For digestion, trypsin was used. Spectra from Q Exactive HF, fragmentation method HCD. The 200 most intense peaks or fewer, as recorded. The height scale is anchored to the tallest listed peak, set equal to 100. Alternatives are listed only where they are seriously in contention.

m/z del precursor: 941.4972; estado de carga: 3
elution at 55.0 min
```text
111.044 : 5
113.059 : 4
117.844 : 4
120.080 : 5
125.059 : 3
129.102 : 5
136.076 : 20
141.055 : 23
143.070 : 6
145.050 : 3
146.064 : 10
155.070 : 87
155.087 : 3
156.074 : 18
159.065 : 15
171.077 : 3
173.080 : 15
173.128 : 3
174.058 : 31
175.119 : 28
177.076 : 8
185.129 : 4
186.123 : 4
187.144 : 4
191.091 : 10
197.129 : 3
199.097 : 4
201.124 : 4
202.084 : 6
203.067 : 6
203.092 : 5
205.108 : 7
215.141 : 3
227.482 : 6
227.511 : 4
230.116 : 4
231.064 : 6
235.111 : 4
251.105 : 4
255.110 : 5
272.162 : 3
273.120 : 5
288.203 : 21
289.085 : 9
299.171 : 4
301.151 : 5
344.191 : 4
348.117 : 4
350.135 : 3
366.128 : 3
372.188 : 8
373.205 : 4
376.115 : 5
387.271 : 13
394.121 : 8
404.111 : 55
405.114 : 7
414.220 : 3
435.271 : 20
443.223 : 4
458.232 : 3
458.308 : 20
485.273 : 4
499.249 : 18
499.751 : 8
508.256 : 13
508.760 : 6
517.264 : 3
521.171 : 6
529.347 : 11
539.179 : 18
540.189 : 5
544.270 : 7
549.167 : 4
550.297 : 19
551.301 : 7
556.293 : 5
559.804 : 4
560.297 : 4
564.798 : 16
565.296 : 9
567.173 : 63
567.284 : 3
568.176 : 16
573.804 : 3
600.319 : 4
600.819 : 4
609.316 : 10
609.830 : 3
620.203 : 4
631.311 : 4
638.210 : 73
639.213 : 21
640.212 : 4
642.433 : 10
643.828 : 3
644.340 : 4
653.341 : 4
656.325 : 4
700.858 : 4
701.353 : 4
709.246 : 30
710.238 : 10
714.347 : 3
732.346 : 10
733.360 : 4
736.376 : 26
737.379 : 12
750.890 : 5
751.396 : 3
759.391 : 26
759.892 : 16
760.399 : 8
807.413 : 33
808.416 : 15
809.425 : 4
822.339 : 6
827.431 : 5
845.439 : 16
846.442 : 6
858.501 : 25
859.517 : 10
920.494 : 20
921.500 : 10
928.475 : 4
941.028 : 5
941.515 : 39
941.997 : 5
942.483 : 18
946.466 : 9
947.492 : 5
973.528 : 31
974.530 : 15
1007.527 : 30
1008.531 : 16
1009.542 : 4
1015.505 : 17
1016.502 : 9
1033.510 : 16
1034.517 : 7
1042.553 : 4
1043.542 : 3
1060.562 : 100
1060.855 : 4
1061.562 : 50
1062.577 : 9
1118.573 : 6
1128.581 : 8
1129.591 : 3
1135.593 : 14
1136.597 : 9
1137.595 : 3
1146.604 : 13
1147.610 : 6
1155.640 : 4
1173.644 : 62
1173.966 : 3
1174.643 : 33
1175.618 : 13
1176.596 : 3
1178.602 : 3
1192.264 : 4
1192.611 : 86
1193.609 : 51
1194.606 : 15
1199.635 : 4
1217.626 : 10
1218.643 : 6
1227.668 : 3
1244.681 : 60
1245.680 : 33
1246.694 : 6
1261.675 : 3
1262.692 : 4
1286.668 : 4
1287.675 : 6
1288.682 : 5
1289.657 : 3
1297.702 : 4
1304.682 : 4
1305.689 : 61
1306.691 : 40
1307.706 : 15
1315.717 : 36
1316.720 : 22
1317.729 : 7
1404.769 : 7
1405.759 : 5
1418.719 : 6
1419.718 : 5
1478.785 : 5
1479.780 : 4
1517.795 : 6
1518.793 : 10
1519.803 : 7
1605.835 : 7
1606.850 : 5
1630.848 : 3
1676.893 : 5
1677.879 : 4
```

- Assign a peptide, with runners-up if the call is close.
  1) KQDATSTITSIASNVIGQSLAWDFIR [very high, 99%]

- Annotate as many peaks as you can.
  175.119 = y1 +R | 288.203 = y2 +I | 435.271 = y3 +F | 550.297 = y4 +D | 736.376 = y5 +W | 807.413 = y6 +A | 920.494 = y7 +L | 1007.527 = y8 +S | 1135.593 = y9 +Q | 1192.611 = y10 +G | 1305.689 = y11 +I | 653.341 = y11^2 | 1404.769 = y12 +V | 1518.793 = y13 +N | 1605.835 = y14 +S | 1676.893 = y15 +A | 372.188 = b3 +KQD | 443.223 = b4 +A | 544.270 = b5 +T | 631.311 = b6 +S | 732.346 = b7 +T | 845.439 = b8 +I | 946.466 = b9 +T | 1033.510 = b10 +S | 517.264 = b10^2 | 1146.604 = b11 +I | 573.804 = b11^2 | 1217.626 = b12 +A | 609.316 = b12^2 | 1304.682 = b13 +S | 1418.719 = b14 +N | 1517.795 = b15 +V | 759.391 = b15^2 | 1630.848 = b16 +I | 1118.573 = y9-17 | 1287.675 = y11-18 | 644.340 = y11-18^2 | 120.080 = b2-18^2 | 714.347 = b7-18 | 827.431 = b8-18 | 414.220 = b8-18^2 | 928.475 = b9-18 | 1015.505 = b10-18 | 508.256 = b10-18^2 | 1128.581 = b11-18 | 564.798 = b11-18^2 | 1199.635 = b12-18 | 600.319 = b12-18^2 | 1286.668 = b13-18 | 643.828 = b13-18^2 | 700.858 = b14-18^2 | 750.890 = b15-17^2 | 344.191 = a3 | 255.110 = int. ASN-18 | 272.162 = int. SIA | 273.120 = int. ASN | 299.171 = int. IGQ | 301.151 = int. SNV | 373.205 = int. TSIA | 508.760 = b10-18^2+i | 551.301 = y4+i | 565.296 = b11-18^2+i | 600.819 = b12-18^2+i | 737.379 = y5+i | 751.396 = b15-17^2+i | 759.892 = b15^2+i | 760.399 = b15^2+2i | 808.416 = y6+i | 809.425 = y6+2i | 846.442 = b8+i | 921.500 = y7+i | 1008.531 = y8+i | 1009.542 = y8+2i | 1016.502 = b10-18+i | 1034.517 = b10+i | 1129.591 = b11-18+i | 1136.597 = y9+i | 1137.595 = y9+2i | 1147.610 = b11+i | 1193.609 = y10+i | 1194.606 = y10+2i | 1288.682 = y11-18+i | 1306.691 = y11+i | 1419.718 = b14+i | 1519.803 = y13+i | 1606.850 = y14+i

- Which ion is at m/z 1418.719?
  mz=1418.719; ion=b14; description=the first 14 residues (KQDATSTITSIASN), charge 1+

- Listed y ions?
  y1, y2, y3, y4, y5, y6, y7, y8, y9, y10, y11, y12, y13, y14 and y15.

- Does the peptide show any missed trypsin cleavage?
  Yes, 1; the enzyme did not cut after K1.